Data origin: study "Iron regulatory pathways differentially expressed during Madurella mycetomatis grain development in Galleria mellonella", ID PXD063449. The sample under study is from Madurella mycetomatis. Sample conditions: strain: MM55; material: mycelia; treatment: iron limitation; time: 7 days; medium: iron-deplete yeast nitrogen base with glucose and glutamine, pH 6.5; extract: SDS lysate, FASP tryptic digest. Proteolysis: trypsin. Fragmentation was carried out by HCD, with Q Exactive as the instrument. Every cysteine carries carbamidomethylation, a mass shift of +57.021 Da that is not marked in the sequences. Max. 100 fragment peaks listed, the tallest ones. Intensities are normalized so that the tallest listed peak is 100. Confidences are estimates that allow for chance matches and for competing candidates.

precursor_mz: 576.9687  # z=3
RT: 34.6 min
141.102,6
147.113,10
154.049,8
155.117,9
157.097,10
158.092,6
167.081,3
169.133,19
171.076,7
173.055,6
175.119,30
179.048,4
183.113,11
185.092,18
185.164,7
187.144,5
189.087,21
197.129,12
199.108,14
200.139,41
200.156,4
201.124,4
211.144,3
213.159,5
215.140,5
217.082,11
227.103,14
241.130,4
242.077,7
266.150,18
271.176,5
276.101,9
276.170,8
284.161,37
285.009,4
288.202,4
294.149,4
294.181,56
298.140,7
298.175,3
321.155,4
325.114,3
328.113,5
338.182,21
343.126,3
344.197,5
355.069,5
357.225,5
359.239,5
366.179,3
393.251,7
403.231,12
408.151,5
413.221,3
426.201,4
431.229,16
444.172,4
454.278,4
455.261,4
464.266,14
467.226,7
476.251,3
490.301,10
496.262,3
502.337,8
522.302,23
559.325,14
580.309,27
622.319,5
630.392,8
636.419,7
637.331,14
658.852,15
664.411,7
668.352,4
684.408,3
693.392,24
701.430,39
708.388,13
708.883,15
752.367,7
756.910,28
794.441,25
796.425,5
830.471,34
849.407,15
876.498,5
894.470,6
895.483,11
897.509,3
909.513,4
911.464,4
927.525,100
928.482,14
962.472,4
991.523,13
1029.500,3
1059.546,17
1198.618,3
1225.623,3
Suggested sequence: SEPVTRPLPDDYALR
Assignment confidence: firm
Mass error: +0.0 ppm
Bond coverage: 10 of 14
From protein: EST/SMG-like protein 1 (MMYC01_204980, A0A175W974)
Residues: 697-711
Taxon: Madurella mycetomatis
Labelled peaks: 175.119 [y1] | 288.202 [y2] | 359.239 [y3] | 522.302 [y4] | 637.331 [y5] | 849.407 [y7] | 1059.546 [y9] | 658.852 [y11^2] | 708.388 [y12^2] | 756.910 [y13^2] | 217.082 [b2] | 158.092 [y1-NH3] | 271.176 [y2-NH3] | 1198.618 [y10-NH3] | 189.087 [a2]
Likely co-fragmented peptide: DGSTTIIEYR (2+), giving 173.055 [b2] | 338.182 [y2] | 467.226 [y3] | 580.309 [y4] | 693.392 [y5] | 794.441 [y6] | 895.483 [y7]